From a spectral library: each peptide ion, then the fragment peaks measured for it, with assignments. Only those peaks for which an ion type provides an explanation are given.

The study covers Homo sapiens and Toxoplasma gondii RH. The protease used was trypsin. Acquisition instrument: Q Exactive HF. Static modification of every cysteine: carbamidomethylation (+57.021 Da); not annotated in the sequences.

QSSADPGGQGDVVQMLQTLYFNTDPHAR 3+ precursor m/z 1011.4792
175.119 ... 2 "y1"
212.103 ... 2 "int. PGG"
216.098 ... 2 "b2"
325.187 ... 2 "int. LQT-H2O"
340.160 ... 3 "y6-NH3 2+"
343.200 ... 2 "int. LQT"
463.244 ... 3 "y4-NH3"
471.182 ... 12 "b5-H2O"
480.269 ... 78 "y4"
489.191 ... 11 "b5"
512.208 ... 18 "int. PGGQGD"
595.299 ... 3 "y5"
696.344 ... 5 "y6"
810.388 ... 34 "y7"
828.336 ... 4 "b9"
957.453 ... 67 "y8"
1000.404 ... 7 "b11"
1099.466 ... 22 "b12"
1120.520 ... 100 "y9"
1233.607 ... 54 "y10"
1334.640 ... 62 "y11"
1462.702 ... 60 "y12"
P(correct): 99%

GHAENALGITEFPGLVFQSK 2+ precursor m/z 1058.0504
195.088 ... 7 "b2"
266.125 ... 7 "b3"
367.234 ... 5 "int. PGLV"
395.168 ... 7 "b4"
492.183 ... 5 "b5-NH3"
509.272 ... 22 "y4"
514.302 ... 6 "int. PGLVF"
552.251 ... 6 "a6"
563.222 ... 8 "b6-NH3"
580.248 ... 26 "b6"
608.341 ... 14 "y5"
642.361 ... 8 "int. PGLVFQ"
665.337 ... 8 "a7"
676.307 ... 8 "b7-NH3"
693.332 ... 23 "b7"
721.418 ... 5 "y6"
733.329 ... 7 "b8-NH3"
750.353 ... 19 "b8"
778.449 ... 7 "y7"
835.441 ... 8 "a9"
846.417 ... 7 "b9-NH3"
857.483 ... 12 "y8-H2O"
863.438 ... 30 "b9"
875.500 ... 100 "y8"
964.486 ... 7 "b10"
1022.569 ... 34 "y9"
1075.525 ... 12 "b11-H2O"
1093.528 ... 17 "b11"
1151.604 ... 9 "y10"
1212.604 ... 7 "a12"
1222.581 ... 10 "b12-H2O"
1240.596 ... 33 "b12"
1252.658 ... 42 "y11"
1365.738 ... 11 "y12"
1394.679 ... 8 "b14"
1422.765 ... 63 "y13"
1507.749 ... 13 "b15"
1535.857 ... 27 "y14"
P(correct): 99%

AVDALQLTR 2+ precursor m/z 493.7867
143.118 ... 5 "a2"
171.113 ... 2 "b2"
175.119 ... 3 "y1"
242.151 ... 2 "int. LQ"
276.168 ... 1 "y2"
286.141 ... 4 "b3"
300.156 ... 2 "int. DAL"
357.179 ... 1 "b4"
389.251 ... 3 "y3"
500.286 ... 3 "y4-NH3"
517.310 ... 14 "y4"
630.394 ... 21 "y5"
701.432 ... 27 "y6"
798.443 ... 7 "y7-H2O"
816.459 ... 100 "y7"
P(correct): 99%